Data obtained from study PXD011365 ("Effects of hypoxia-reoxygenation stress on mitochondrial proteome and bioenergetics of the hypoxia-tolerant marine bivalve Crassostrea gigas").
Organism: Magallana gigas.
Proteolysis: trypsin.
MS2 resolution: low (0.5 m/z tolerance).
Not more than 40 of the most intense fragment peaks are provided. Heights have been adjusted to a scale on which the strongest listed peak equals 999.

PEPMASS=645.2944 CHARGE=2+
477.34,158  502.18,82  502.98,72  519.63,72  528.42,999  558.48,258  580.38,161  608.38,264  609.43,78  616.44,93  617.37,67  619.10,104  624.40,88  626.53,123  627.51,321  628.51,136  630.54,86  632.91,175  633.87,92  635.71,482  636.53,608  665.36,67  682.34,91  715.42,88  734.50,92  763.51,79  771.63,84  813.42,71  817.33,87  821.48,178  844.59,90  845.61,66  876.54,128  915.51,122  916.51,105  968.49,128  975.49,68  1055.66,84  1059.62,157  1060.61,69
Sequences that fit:
1. SSFFNVMTDNK - 99%
Modifications: none; Monoisotopic mass: 1288.5758 Da; Explained intensity: 30%; Cleavages seen: 5 of 10; Observed mass: 1288.574 Da; Residues the ladder does not order: N5-V6, T8-K11
Peak identities: 636.53 = parent-H2O²⁺, 608.38 = y5, 558.48 = y9²⁺, 821.48 = y7, 477.34 = y4, 968.49 = y8, 682.34 = b6, 609.43 = y5+i, 813.42 = b7, 665.36 = b6-NH3